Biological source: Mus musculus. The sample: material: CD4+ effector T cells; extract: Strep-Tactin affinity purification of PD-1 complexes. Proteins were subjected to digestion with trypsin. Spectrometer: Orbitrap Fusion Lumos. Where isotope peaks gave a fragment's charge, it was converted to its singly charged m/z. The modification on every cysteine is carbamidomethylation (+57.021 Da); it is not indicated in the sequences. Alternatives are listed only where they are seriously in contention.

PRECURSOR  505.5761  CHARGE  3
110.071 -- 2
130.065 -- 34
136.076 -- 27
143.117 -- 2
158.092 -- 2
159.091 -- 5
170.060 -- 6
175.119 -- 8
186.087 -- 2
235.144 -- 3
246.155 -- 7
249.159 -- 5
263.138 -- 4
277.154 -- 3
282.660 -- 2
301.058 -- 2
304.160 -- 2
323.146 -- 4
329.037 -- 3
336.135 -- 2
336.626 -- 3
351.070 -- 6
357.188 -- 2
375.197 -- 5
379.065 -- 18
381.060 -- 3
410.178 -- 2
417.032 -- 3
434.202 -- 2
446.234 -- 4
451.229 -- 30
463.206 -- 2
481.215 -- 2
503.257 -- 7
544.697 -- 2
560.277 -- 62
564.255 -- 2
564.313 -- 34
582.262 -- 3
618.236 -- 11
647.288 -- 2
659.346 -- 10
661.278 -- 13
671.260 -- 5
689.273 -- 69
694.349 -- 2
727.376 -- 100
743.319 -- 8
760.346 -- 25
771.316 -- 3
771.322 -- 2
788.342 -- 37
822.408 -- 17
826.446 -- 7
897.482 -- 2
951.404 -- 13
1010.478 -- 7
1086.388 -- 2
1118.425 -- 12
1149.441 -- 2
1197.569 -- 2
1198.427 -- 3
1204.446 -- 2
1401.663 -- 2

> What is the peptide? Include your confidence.
GDHHGNAVYLFER
Assignment confidence: high, 99%
Not ruled out: nothing close

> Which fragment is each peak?
- 110.071: Imm-H
- 136.076: Imm-Y
- 158.092: y1-NH3
- 175.119: y1
- 186.087: NA internal
- 235.144: VY-CO internal
- 249.159: YL-CO internal
- 263.138: VY internal
- 277.154: YL internal
- 282.660: y4++
- 304.160: y2
- 336.135: b7-H2O++
- 336.626: b7-NH3++
- 434.202: y3-NH3
- 451.229: y3
- 564.313: y4
- 618.236: b6
- 661.278: a7
- 671.260: b7-H2O
- 689.273: b7
- 727.376: y5
- 760.346: a8
- 771.316: b8-NH3
- 788.342: b8
- 826.446: y6
- 897.482: y7
- 951.404: b9

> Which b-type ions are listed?
b6, b7, b8 and b9.

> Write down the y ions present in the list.
y1, y2, y3, y4, y5, y6 and y7.

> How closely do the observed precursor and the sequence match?
The theoretical value, m/z 505.5760, yields a relative error of +0.2 ppm.

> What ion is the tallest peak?
The peak at m/z 727.376 is y5: the last 5 residues (YLFER), charge 1+.